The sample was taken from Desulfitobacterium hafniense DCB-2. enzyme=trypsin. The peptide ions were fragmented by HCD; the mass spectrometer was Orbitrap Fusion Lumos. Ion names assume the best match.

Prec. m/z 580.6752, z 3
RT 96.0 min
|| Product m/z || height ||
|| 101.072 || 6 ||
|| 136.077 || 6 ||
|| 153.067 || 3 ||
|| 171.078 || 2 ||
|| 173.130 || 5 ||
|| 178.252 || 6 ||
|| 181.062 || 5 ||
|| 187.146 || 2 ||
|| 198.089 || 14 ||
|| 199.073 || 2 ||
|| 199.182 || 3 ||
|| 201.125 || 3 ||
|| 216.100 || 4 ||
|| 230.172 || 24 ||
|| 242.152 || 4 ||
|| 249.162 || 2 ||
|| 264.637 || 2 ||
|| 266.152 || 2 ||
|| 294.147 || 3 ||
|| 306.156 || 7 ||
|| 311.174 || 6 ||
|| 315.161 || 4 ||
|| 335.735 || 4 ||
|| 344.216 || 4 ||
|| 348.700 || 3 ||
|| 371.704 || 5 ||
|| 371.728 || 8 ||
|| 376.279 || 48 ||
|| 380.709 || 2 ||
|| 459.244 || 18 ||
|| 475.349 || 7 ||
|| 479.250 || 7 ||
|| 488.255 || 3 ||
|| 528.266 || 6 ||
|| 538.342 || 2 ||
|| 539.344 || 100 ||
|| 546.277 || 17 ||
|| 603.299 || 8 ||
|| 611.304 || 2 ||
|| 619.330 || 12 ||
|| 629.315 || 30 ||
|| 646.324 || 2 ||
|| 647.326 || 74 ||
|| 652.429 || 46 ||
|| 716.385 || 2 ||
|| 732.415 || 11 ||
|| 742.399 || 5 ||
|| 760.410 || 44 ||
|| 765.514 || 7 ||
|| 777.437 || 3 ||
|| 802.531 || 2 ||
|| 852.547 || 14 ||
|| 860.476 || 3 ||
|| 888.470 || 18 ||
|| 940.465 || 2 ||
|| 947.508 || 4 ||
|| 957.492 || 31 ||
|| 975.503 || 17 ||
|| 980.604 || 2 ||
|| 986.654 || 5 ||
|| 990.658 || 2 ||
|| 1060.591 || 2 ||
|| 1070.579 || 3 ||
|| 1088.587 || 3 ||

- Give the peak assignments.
  101.072 -> Q immonium; 136.077 -> Y immonium; 173.130 -> internal SL-CO; 198.089 -> internal QS-H2O; 201.125 -> internal SL; 216.100 -> internal QS; 230.172 -> tag ion; 242.152 -> internal LQ; 344.216 -> b1; 376.279 -> y1; 459.244 -> b2; 528.266 -> b3-H2O; 538.342 -> y7-H2O^2; 539.344 -> y2; 546.277 -> b3; 619.330 -> a4; 629.315 -> b4-H2O; 647.326 -> b4; 652.429 -> y3; 732.415 -> a5; 742.399 -> b5-H2O; 760.410 -> b5; 765.514 -> y4; 852.547 -> y5; 860.476 -> a6; 888.470 -> b6; 947.508 -> a7; 957.492 -> b7-H2O; 975.503 -> b7; 980.604 -> y6; 1060.591 -> a8; 1070.579 -> b8-H2O; 1088.587 -> b8

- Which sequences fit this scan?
  [+229.1629]-NDSTLQSLIYK[+229.1629]
Estimated probability: 99%